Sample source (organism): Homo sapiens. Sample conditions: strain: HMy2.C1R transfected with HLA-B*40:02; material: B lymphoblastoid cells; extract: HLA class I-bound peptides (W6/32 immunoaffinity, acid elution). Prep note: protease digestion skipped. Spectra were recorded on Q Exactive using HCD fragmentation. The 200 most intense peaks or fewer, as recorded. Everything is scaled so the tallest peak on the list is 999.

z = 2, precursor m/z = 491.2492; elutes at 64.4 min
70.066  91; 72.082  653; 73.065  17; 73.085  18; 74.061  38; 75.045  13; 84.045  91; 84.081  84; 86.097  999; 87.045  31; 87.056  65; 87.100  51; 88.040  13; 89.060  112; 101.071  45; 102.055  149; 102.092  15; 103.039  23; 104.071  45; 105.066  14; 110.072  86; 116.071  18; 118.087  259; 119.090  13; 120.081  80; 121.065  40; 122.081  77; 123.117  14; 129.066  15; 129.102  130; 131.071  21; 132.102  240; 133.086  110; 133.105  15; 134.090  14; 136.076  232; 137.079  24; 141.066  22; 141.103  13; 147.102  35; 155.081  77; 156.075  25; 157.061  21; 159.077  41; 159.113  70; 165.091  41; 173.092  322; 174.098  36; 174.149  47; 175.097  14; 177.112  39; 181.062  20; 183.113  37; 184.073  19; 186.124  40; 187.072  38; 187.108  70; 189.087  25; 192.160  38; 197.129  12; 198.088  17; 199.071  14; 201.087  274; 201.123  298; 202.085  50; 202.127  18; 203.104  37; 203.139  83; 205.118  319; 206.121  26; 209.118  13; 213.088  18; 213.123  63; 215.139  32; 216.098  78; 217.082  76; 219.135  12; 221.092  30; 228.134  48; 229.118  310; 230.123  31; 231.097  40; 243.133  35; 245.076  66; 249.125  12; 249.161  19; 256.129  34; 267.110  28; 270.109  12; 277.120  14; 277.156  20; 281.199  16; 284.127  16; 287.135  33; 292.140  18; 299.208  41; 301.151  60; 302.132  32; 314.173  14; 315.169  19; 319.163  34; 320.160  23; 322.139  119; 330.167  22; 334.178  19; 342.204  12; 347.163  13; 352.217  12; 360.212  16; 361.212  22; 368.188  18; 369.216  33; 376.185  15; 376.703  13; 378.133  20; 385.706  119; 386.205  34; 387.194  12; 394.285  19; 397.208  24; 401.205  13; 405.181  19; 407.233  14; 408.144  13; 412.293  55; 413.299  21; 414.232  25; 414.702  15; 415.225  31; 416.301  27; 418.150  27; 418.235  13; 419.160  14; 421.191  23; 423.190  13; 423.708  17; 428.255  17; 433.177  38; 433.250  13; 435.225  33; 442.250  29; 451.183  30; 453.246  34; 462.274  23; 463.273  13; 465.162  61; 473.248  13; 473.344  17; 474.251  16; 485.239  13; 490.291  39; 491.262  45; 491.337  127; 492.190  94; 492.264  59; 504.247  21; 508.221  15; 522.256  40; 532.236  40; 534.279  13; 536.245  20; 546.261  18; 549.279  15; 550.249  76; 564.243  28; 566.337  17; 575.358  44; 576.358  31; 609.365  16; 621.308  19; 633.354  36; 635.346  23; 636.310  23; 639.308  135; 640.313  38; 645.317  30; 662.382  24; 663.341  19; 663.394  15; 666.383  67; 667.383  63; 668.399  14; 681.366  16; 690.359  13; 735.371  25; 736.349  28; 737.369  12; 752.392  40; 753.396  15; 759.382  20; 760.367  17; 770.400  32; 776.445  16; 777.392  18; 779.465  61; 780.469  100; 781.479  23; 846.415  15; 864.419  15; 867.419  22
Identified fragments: 118.087 y1 +V, 205.118 y2 +S, 319.163 y3 +N, 229.118 b2 +VE, 330.167 b3 +T, 550.249 b5 +GY, 663.341 b6 +L, 864.419 b8 +NS, 187.108 y2-H2O, 301.151 y3-H2O, 302.132 y3-NH3, 414.232 y4-H2O, 735.371 y7-H2O, 736.349 y7-NH3, 532.236 b5-H2O, 645.317 b6-H2O, 201.123 a2, 522.256 a5, 141.066 int(TG-H2O), 159.077 int(TG), 203.104 int(ET-CO), 213.088 int(ET-H2O), 221.092 int(GY), 228.134 int(LN), 231.097 int(ET), 249.161 int(YL-CO), 277.156 int(YL), 315.169 int(LNS), 322.139 int(TGY), 334.178 int(GYL), 435.225 int(TGYL), 451.183 int(ETGY), 72.082 imm(V), 74.061 imm(T), 84.045 imm(E-H2O), 86.097 imm(L/I), 87.056 imm(N), 102.055 imm(E), 136.076 imm(Y), 73.085 imm(V) iso1, 87.100 imm(L/I) iso1, 119.090 y1 iso1, 137.079 imm(Y) iso1, 202.127 a2 iso1, 206.121 y2 iso1, 230.123 b2 iso1
Peptide call: VETGYLNSV
Probability: 0.98
Modifications: none
Calculated monoisotopic mass: 980.4815 Da
Cleavages seen: 6 of 8
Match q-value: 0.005
Source protein: Protein transport protein Sec24A (SEC24A, O95486)
Stretches of unproven order: V1-E2, G4-Y5
Probable second peptide in the scan: AELGKLYSV (2+, m/z 490.28): 201.087 b2, 314.173 b3, 609.365 y5, 666.383 y6, 779.465 y7